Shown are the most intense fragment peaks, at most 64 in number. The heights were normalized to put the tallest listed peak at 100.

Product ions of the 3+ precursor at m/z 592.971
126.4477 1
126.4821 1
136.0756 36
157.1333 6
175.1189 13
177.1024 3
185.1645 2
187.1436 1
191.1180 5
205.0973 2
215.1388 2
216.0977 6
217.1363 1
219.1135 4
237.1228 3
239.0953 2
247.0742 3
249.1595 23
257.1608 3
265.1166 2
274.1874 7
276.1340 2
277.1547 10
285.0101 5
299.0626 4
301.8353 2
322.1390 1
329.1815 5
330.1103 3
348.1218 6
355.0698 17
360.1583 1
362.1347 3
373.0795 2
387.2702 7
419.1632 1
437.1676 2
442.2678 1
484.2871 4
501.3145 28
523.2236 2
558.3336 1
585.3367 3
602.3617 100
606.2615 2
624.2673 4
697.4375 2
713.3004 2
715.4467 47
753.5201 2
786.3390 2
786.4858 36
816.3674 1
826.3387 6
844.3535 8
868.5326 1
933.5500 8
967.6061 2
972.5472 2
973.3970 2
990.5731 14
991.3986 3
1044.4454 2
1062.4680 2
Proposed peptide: YLMDTYGFAITNIVR
Assignment confidence: near certain
Modified residues: none; Intensity explained: 86%; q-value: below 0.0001; Protein's organism: Sordaria macrospora; Observed mass: 1775.891 Da; Residues the ladder does not order: Y1-L2, M3-D4
Interpreted peaks: y5+ (602.3617); y6+ (715.4467); y7+ (786.4858); imm Y (136.0756); y4+ (501.3145); a2+ (249.1595); y9+ (990.5731); y1+ (175.1189); b2+ (277.1547); b7+ (844.3535); y8+ (933.5500); y3+ (387.2702); y2+ (274.1874); internal TN (216.0977); internal MDT (348.1218); b7-H2O+ (826.3387); internal FA-CO (191.1180); internal ITN (329.1815); internal FA (219.1135); y4-NH3+ (484.2871); b5+ (624.2673); internal MDT-H2O (330.1103); internal TY-CO (237.1228); y2-NH3+ (257.1608); y5-NH3+ (585.3367); internal MD (247.0742); internal GF-CO (177.1024); internal IT (215.1388); internal DTYG (437.1676); internal TY (265.1166); b5-H2O+ (606.2615); b4+ (523.2236); y6-H2O+ (697.4375); b9-H2O+ (1044.4454); b9+ (1062.4680); internal GF (205.0973); internal GFA (276.1340); internal IT-CO (187.1436); internal TYG (322.1390); internal LMD (360.1583); internal ITNI (442.2678)

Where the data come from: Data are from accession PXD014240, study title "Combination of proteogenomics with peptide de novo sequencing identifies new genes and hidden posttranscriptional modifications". The sample under study is from Sordaria macrospora. Conditions of this sample: strain: R19027 (wild type); genotype: wild type; genome: PRJNA391581; material: mycelium; time: 7 days; medium: BMM liquid medium; method: trypsin digestion, pH 8. The proteins had been digested by trypsin.